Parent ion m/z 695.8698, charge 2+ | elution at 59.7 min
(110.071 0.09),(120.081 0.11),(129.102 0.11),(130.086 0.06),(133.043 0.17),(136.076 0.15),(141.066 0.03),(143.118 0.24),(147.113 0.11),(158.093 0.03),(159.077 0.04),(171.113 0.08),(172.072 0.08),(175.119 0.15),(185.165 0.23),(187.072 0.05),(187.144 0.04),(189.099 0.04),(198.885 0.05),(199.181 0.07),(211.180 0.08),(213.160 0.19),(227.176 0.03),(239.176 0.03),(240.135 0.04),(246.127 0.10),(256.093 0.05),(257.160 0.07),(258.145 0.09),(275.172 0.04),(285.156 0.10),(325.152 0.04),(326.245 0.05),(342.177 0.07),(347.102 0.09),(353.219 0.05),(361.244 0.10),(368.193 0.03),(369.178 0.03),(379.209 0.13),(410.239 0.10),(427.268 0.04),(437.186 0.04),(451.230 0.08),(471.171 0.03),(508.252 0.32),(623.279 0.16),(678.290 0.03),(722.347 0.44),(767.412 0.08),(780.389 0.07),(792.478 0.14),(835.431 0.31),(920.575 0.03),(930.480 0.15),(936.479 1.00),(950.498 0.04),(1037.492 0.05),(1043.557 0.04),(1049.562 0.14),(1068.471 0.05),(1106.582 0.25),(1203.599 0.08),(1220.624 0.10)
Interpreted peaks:
120.081  imm F
143.118  a2
158.093  y1-NH3
159.077  internal EG-CO
171.113  b2
172.072  internal NG
175.119  y1
185.165  internal IV-CO
187.072  internal EG
213.160  internal IV
257.160  a3
285.156  b3
325.152  b4-NH3
342.177  b4
379.209  y3
508.252  y4
623.279  y5
722.347  y6
835.431  y7
936.479  y8
1049.562  y9
1106.582  y10
1203.599  y11-NH3
1220.624  y11
Sequence: GINGLTIVDEGFR
Chance of being right: 99%
PTMs: none
Chemical formula: C61H99N17O20
Mass error: -0.1 ppm
Matched intensity: 62%
Cleavages seen: 10 of 12
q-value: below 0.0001
Protein's organism: Schistosoma mansoni
Observed mass: 1389.725 Da
Order not shown by the fragments: G1-I2, G11-F12

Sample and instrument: Species of origin: Schistosoma mansoni. Sample conditions: material: esophageal fragment; time: adult, 45 days after mouse infection. The protease here was trypsin.